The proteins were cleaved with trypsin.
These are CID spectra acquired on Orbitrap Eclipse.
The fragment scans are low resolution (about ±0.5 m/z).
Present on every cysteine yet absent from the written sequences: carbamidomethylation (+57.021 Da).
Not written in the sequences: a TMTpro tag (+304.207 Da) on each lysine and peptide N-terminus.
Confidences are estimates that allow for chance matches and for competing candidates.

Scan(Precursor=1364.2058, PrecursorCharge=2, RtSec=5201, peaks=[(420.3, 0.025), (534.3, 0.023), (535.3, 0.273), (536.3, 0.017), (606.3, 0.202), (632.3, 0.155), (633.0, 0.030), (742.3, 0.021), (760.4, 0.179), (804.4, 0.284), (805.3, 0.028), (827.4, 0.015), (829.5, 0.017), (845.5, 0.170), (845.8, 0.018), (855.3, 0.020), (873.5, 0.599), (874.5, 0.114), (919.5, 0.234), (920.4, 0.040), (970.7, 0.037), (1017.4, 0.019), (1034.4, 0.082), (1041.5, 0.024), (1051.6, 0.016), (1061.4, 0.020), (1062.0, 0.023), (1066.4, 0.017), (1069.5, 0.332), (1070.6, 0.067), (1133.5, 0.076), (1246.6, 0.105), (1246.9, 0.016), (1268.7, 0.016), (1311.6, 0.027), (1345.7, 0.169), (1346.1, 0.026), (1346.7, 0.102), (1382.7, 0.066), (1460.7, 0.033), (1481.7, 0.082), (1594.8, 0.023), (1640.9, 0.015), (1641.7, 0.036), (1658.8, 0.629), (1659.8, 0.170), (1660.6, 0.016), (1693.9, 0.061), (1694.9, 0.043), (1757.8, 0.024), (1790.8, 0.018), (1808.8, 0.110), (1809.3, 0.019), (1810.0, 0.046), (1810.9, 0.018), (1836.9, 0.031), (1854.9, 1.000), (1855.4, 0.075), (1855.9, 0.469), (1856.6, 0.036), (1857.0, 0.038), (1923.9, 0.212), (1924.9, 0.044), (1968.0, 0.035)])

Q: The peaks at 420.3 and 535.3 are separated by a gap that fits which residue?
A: The gap equals 115.0 and corresponds to aspartate (D), which has a residue mass of 115.0.

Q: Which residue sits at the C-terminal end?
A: It is arginine (R).

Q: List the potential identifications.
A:
- DDAPGIPVPTDVLVDDGDTVTVGR	99%

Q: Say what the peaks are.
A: y18 (1854.9) | y16 (1658.8) | b6 (873.5) | b8 (1069.5) | y8 (804.4) | b2 (535.3) | y9 (919.5) | b16 (1923.9) | b3 (606.3) | b5 (760.4) | a6 (845.5) | y16 M+1 (1659.8) | y13 (1345.7) | y6 (632.3) | b6 M+1 (874.5) | b15 (1808.8) | y12 (1246.6) | y10 (1034.4) | b12 (1481.7) | y11 (1133.5) | b8 M+1 (1070.6) | b11 (1382.7) | b14 (1693.9) | b16 M+1 (1924.9) | b14 M+1 (1694.9) | y9 M+1 (920.4) | y16-NH3 (1641.7) | y19 (1968.0) | y14 (1460.7) | y18-H2O (1836.9) | y8 M+1 (805.3) | b1 (420.3) | a8 (1041.5) | y17 (1757.8) | y21²⁺ (1062.0) | b13 (1594.8) | b5-H2O (742.3) | y10-NH3 (1017.4) | b2 M+1 (536.3) | b8-H2O (1051.6)

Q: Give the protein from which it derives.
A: Metallo-beta-lactamase superfamily protein (KY5_1890, A0A291Q5U4), residues 99 to 122.

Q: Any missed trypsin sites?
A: None present.

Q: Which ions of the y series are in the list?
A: y6, y8, y9, y10, y11, y12, y13, y14, y16, y17, y18, y19 and y21.

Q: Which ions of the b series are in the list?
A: b1, b2, b3, b5, b6, b8, b11, b12, b13, b14, b15 and b16.